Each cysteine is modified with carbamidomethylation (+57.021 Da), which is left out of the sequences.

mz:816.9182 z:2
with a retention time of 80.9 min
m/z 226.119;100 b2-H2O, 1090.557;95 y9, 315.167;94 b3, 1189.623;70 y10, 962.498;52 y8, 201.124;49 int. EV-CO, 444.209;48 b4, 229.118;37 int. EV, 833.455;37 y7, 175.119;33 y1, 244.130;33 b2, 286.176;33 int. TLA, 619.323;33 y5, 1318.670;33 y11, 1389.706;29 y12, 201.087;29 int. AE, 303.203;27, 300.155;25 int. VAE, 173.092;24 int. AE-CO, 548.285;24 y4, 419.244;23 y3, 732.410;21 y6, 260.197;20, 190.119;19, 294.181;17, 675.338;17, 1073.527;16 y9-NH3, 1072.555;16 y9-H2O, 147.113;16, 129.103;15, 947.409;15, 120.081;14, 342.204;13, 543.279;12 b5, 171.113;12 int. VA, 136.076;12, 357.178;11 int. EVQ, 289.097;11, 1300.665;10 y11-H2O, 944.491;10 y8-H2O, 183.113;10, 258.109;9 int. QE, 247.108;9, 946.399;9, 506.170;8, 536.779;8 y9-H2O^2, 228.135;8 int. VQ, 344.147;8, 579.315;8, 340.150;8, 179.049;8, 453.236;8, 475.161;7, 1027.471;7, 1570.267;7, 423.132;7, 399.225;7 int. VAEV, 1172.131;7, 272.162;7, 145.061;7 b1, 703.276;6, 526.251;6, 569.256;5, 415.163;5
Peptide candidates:
1) [Carbamyl]-TVAEVQETLAEMIR (99%)
Elemental formula: C68H117N19O25S; Theoretical neutral mass: 1631.8189 Da; Error: +1.8 ppm; Matched intensity: 76%; Bond coverage: 12 of 13; Organism: Homo sapiens; Observed mass: 1631.822 Da; Order not fixed by the main ion series: M12-I13

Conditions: The analysed material came from Homo sapiens. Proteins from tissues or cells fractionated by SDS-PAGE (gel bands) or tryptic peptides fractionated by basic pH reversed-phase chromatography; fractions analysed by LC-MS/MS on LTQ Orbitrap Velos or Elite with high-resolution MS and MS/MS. Proteolysis was carried out with trypsin. Fragmentation | HCD.